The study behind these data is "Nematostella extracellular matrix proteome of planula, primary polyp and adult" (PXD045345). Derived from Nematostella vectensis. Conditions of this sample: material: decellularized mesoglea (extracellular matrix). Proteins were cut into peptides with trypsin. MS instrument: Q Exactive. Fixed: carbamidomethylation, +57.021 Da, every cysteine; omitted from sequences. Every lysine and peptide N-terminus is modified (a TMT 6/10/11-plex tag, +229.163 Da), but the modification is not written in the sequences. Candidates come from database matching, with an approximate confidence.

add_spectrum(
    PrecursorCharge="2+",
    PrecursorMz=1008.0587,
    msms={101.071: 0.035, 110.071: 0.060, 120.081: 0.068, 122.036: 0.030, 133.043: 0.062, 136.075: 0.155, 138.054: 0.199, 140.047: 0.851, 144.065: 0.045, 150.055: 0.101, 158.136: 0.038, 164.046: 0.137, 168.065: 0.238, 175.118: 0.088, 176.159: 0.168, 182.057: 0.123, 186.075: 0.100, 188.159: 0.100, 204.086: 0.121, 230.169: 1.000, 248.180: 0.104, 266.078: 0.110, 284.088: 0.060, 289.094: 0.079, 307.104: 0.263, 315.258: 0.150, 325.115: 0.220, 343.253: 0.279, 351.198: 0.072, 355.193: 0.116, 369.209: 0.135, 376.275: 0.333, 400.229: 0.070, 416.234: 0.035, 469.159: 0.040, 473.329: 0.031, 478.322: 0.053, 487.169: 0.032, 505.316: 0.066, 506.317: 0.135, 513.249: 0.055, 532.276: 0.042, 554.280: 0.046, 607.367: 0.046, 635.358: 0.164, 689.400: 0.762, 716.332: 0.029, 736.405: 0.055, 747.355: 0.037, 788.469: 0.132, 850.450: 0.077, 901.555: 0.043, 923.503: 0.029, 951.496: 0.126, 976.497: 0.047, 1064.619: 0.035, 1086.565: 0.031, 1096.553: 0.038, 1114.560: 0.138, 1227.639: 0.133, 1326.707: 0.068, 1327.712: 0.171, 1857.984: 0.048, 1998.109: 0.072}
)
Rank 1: LYETNTYIVPSEK (prob. 0.99)
Modifications: only the fixed ones | Formula: C87[13C]8H149N17[15N]2O28 | Calculated mass: 2014.1029 Da | Matched intensity: 47% | Bonds covered: 11 of 12 | Organism: Nematostella vectensis | Measured neutral mass: 2014.103 Da | Order not fixed by the main ion series: P10-S11
Peak labels: 230.169 [cleaved tag], 689.400 [y4], 376.275 [y1], 343.253 [b1], 635.358 [b3], 136.075 [Y immonium], 315.258 [a1], 1114.560 [b7], 506.317 [b2], 1227.639 [b8], 788.469 [y5], 951.496 [b6], 850.450 [b5], 1326.707 [b9], 505.316 [y2], 736.405 [b4], 478.322 [a2], 607.367 [a3], 901.555 [y6], 1096.553 [b7-H2O], 1064.619 [y7], 1086.565 [a7], 923.503 [a6]